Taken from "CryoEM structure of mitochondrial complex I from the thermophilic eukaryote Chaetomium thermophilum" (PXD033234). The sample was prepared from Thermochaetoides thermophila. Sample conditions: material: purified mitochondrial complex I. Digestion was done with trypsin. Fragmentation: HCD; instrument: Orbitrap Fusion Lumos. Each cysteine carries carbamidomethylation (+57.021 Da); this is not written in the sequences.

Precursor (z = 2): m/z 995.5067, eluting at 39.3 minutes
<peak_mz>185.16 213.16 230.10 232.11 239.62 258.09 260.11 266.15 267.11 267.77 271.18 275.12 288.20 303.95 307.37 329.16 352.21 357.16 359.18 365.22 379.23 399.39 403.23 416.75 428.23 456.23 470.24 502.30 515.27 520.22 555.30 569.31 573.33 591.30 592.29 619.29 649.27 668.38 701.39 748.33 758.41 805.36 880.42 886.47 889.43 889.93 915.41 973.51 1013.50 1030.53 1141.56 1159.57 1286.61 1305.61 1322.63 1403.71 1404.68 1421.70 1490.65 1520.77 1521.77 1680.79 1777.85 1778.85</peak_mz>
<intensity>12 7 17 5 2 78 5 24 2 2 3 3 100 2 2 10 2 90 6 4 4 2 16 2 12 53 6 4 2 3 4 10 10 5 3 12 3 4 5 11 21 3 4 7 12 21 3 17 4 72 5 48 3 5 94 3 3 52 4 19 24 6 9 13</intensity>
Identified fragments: y_2+ at 288.20, y_12+ at 1322.63, internal PCV at 357.16, internal PC at 258.09, y_10+ at 1030.53, internal PCVV at 456.23, y_13+ at 1421.70, y_11+ at 1159.57, y_14+ isotope at 1521.77, y_16++ isotope at 889.93, y_7+ at 758.41, y_14+ at 1520.77, internal PC-CO at 230.10, y_9+ at 973.51, y_3+ at 403.23, y_16+ isotope at 1778.85, internal PCVVY at 619.29, a_2+ at 185.16, y_16++ at 889.43, internal PCVVYE at 748.33, y_5+ at 573.33, b_5+ at 569.31, y_16+ at 1777.85, b_2+ at 213.16, y_8+ at 886.47, b_4+ at 470.24, y_15+ at 1680.79, internal CVV at 359.18, internal CV at 260.11, internal CV-CO at 232.11, y_6+ at 701.39, y_11-H2O+ at 1141.56, y_12-NH3+ at 1305.61, y_16-H2O++ at 880.42, b_6+ at 668.38, y_10-NH3+ at 1013.50, y_4+ at 502.30, y_13-NH3+ at 1404.68, y_2-NH3+ at 271.18
Rank 1: VLPCVVYEGSQGQAVDIR
Probability correct: 99%
Formula: C86H140N24O28S
Mass error: -0.1 ppm
Intensity explained: 89%
Bonds covered: 15 of 17
From protein: Iron-sulfur cluster assembly factor IBA57 homolog, mitochondrial (CTHT_0070650, G0SHN3)